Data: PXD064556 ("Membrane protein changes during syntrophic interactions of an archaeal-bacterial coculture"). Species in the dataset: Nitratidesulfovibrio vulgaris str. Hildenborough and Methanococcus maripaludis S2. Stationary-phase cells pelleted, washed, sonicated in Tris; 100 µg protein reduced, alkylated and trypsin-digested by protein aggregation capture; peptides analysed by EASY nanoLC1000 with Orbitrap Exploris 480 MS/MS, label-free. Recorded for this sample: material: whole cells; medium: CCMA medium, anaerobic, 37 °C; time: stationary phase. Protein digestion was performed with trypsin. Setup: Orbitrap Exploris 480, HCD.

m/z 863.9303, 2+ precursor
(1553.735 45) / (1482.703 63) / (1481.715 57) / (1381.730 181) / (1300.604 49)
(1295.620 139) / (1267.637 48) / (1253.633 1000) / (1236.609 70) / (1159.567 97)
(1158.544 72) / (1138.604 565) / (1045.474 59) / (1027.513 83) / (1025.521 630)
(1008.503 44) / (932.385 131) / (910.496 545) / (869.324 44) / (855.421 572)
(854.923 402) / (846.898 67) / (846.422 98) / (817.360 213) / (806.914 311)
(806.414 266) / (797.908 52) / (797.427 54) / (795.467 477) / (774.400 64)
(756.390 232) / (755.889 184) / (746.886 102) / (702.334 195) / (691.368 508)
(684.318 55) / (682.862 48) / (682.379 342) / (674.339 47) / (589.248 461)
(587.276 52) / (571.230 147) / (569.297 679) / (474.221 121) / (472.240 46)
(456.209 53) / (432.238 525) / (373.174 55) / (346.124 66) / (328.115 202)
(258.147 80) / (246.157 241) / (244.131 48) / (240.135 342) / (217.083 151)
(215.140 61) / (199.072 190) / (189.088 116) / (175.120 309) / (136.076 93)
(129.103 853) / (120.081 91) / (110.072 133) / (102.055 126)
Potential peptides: {"DTEKDLDDLLHWAR": "secure, 99%"}
Precursor mass error: +8.0 ppm
Matched intensity: 84%
Protein: L-glutamate gamma-semialdehyde dehydrogenase (putA, Q725V6)
Residues: 284-297
Organism: Nitratidesulfovibrio vulgaris
Stretches of unproven order: none
Ions assigned: {"102.055": "imm(E)", "110.072": "imm(H)", "175.120": "y1", "189.088": "a2", "199.072": "b2-H2O", "217.083": "b2", "240.135": "int. EK-H2O", "244.131": "int. KD", "246.157": "y2", "258.147": "int. EK", "328.115": "b3-H2O", "346.124": "b3", "373.174": "int. EKD", "432.238": "y3", "456.209": "b4-H2O", "472.240": "int. KDLD", "474.221": "b4", "569.297": "y4", "589.248": "b5", "674.339": "a6", "682.379": "y5", "684.318": "b6-H2O", "691.368": "y11^2", "702.334": "b6", "746.886": "y12-H2O^2", "755.889": "y12^2", "756.390": "y12^2 M+1", "795.467": "y6", "797.908": "y13-NH3^2", "806.414": "y13^2", "806.914": "y13^2 M+1", "817.360": "b7", "854.923": "prec-H2O^2", "855.421": "prec-NH3^2", "910.496": "y7", "932.385": "b8", "1008.503": "y8-NH3", "1025.521": "y8", "1045.474": "b9", "1138.604": "y9", "1236.609": "y10-NH3", "1253.633": "y10", "1295.620": "b11", "1381.730": "y11"}